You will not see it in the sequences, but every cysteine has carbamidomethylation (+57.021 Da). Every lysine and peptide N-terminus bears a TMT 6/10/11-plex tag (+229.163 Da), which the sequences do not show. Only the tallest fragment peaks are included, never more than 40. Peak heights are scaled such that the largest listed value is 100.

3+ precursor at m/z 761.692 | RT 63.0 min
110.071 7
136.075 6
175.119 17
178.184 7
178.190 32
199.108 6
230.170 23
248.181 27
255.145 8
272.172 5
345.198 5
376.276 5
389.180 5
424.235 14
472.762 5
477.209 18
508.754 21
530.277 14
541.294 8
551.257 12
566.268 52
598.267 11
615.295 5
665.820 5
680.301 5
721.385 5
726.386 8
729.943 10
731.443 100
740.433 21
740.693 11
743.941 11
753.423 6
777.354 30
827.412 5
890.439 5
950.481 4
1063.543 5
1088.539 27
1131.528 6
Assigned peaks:
777.35 y6
1088.54 y9
230.17 tag ion
477.21 y3-17
175.12 y1
551.26 y4
598.27 b8^2
541.29 b3-17
136.08 immonium Y
1131.53 b8-64
345.20 b1
389.18 y6^2
680.30 y5
890.44 y7
Rank 1: DRGPM[Oxidation]YDDPTLPEGW[Dioxidation]TR 0.25 or DRGP[Oxidation]MYDDPTLPEGW[Dioxidation]TR 0.10 or something else 0.65
Precursor neutral mass: 2282.054 Da

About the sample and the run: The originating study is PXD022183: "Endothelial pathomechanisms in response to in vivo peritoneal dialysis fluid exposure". The sample was taken from Homo sapiens. The proteins were cleaved with trypsin. Setup: Q Exactive, HCD.